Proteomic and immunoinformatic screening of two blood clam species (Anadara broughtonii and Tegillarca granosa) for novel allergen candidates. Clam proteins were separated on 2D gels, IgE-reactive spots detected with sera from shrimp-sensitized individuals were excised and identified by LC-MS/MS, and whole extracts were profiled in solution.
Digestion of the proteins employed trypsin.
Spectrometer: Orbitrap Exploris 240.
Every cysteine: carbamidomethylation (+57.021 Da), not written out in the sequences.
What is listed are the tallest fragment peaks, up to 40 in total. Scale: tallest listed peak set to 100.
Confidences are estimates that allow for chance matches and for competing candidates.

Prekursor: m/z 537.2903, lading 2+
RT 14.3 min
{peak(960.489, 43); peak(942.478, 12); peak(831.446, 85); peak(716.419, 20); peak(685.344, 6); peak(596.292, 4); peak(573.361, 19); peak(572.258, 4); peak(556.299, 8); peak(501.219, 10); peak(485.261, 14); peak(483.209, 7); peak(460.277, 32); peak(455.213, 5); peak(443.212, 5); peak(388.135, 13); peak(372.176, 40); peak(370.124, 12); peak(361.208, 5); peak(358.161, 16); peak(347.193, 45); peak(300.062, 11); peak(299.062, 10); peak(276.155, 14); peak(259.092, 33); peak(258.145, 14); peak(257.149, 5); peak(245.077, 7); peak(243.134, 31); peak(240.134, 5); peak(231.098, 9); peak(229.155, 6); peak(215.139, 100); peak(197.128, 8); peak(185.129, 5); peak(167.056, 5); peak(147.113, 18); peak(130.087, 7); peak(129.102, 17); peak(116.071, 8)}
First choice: LEDE[+14.0157]LLAEK
Confidence: 90%
Molecular formula: C47H80N10O18
Monoisotopic mass: 1072.5652 Da
Explained intensity: 89%
Bonds covered: 8 of 8
Order taken from the database: none
Peak labels:
{peak(960.489, 43) (y8); peak(942.478, 12) (y8-H2O); peak(831.446, 85) (y7); peak(716.419, 20) (y6); peak(685.344, 6) (none); peak(596.292, 4) (b5-H2O); peak(573.361, 19) (y5); peak(572.258, 4) (none); peak(556.299, 8) (none); peak(501.219, 10) (b4); peak(485.261, 14) (int DE[+14.0157]LL); peak(483.209, 7) (b4-H2O); peak(460.277, 32) (y4); peak(455.213, 5) (none); peak(443.212, 5) (none); peak(388.135, 13) (int EDE[+14.0157]); peak(372.176, 40) (int DE[+14.0157]L); peak(370.124, 12) (int EDE[+14.0157]-H2O); peak(361.208, 5) (none); peak(358.161, 16) (b3); peak(347.193, 45) (y3); peak(300.062, 11) (none); peak(299.062, 10) (none); peak(276.155, 14) (y2); peak(259.092, 33) (int DE[+14.0157]); peak(258.145, 14) (y2-H2O); peak(257.149, 5) (int E[+14.0157]L); peak(245.077, 7) (int ED); peak(243.134, 31) (b2); peak(240.134, 5) (none); peak(231.098, 9) (int DE[+14.0157]-CO); peak(229.155, 6) (int E[+14.0157]L-CO); peak(215.139, 100) (a2); peak(197.128, 8) (none); peak(185.129, 5) (int LA); peak(167.056, 5) (none); peak(147.113, 18) (y1); peak(130.087, 7) (y1-NH3); peak(129.102, 17) (y1-H2O); peak(116.071, 8) (none)}